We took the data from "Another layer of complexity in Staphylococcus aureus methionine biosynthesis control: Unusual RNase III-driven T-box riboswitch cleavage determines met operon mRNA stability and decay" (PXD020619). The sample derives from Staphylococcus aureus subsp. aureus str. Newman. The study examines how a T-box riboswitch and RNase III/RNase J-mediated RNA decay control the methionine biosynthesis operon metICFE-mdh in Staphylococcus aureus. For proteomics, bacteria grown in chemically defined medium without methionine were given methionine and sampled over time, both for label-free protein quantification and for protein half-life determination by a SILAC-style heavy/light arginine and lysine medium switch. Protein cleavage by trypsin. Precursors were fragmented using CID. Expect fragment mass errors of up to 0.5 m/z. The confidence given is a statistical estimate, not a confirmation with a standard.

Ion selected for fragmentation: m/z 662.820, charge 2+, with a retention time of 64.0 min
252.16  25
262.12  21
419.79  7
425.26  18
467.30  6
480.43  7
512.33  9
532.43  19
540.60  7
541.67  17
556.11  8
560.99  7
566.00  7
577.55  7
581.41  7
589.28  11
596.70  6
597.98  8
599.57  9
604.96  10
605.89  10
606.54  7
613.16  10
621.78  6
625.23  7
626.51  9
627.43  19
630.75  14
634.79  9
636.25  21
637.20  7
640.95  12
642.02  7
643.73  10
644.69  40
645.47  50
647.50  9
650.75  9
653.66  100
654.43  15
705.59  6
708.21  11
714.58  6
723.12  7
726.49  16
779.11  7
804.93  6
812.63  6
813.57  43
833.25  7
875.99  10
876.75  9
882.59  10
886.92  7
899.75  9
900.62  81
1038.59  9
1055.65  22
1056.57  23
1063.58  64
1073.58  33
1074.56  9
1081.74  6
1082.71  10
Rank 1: FNYSSVM(+15.99)EVPK(+8.01) (0.99)
PTMs: oxidation on M7 and a heavy SILAC label on K11; Formula: C53[13C]6H89N11[15N]2O19S; Explained intensity: 50%; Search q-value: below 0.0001; Protein match: Large ribosomal subunit protein uL5 (rplE, A6QJ80); Species: Staphylococcus aureus; Neutral mass: 1323.625 Da
Fragment matches:
252.16  25 (y(2))
262.12  21 (b(2))
419.79  7 (unassigned)
425.26  18 (b(3))
467.30  6 (unassigned)
480.43  7 (y(4))
512.33  9 (b(4))
532.43  19 (y(9)(2+))
540.60  7 (unassigned)
541.67  17 (unassigned)
556.11  8 (unassigned)
560.99  7 (unassigned)
566.00  7 (unassigned)
577.55  7 (unassigned)
581.41  7 (b(5)-H2O)
589.28  11 (y(10)(2+))
596.70  6 (unassigned)
597.98  8 (unassigned)
599.57  9 (unassigned)
604.96  10 (unassigned)
605.89  10 (unassigned)
606.54  7 (unassigned)
613.16  10 (unassigned)
621.78  6 (unassigned)
625.23  7 (unassigned)
626.51  9 (unassigned)
627.43  19 (y(5))
630.75  14 (unassigned)
634.79  9 (unassigned)
636.25  21 (unassigned)
637.20  7 (unassigned)
640.95  12 (unassigned)
642.02  7 (unassigned)
643.73  10 (unassigned)
644.69  40 (unassigned)
645.47  50 (unassigned)
647.50  9 (unassigned)
650.75  9 (unassigned)
653.66  100 (p-H2O(2+))
654.43  15 (unassigned)
705.59  6 (unassigned)
708.21  11 (unassigned)
714.58  6 (unassigned)
723.12  7 (unassigned)
726.49  16 (y(6))
779.11  7 (unassigned)
804.93  6 (unassigned)
812.63  6 (unassigned)
813.57  43 (y(7))
833.25  7 (unassigned)
875.99  10 (unassigned)
876.75  9 (unassigned)
882.59  10 (unassigned)
886.92  7 (unassigned)
899.75  9 (unassigned)
900.62  81 (y(8))
1038.59  9 (unassigned)
1055.65  22 (unassigned)
1056.57  23 (b(9)-NH3)
1063.58  64 (y(9))
1073.58  33 (b(9))
1074.56  9 (b(9) 13C)
1081.74  6 (unassigned)
1082.71  10 (unassigned)